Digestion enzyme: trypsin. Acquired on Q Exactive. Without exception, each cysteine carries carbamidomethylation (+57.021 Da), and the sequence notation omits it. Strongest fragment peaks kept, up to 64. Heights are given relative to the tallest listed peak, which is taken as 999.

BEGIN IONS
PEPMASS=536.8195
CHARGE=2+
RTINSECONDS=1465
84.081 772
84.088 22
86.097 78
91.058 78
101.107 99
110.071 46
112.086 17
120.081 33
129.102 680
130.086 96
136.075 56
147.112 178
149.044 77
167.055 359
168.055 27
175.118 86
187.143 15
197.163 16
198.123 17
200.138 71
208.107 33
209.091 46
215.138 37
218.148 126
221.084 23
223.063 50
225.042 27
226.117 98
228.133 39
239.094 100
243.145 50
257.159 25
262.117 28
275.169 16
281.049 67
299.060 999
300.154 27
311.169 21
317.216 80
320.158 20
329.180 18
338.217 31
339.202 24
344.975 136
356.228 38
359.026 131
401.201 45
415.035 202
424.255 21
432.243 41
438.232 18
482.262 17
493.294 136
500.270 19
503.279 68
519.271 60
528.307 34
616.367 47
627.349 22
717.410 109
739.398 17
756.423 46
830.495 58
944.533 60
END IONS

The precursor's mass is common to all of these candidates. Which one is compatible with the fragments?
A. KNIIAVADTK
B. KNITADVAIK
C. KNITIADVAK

Answer: C (KNITIADVAK). Ion types: b and y; matched: 6 for A, 8 for B and 12 for C.

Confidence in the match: 0.99
Annotated peaks: 84.081 (imm. K-NH3), 86.097 (imm. L/I), 101.107 (a1), 129.102 (y1-H2O), 130.086 (y1-NH3), 147.112 (y1), 200.138 (y2-H2O), 218.148 (y2), 226.117 (b2-NH3), 243.145 (b2), 300.154 (internal IAD), 311.169 (internal NIT-H2O), 317.216 (y3), 329.180 (internal NIT), 338.217 (b3-H2O), 339.202 (b3-NH3), 356.228 (b3), 401.201 (internal TIAD), 432.243 (y4), 503.279 (y5), 528.307 (precursor-NH3++), 616.367 (y6), 717.410 (y7), 739.398 (b7-NH3), 756.423 (b7), 830.495 (y8), 944.533 (y9)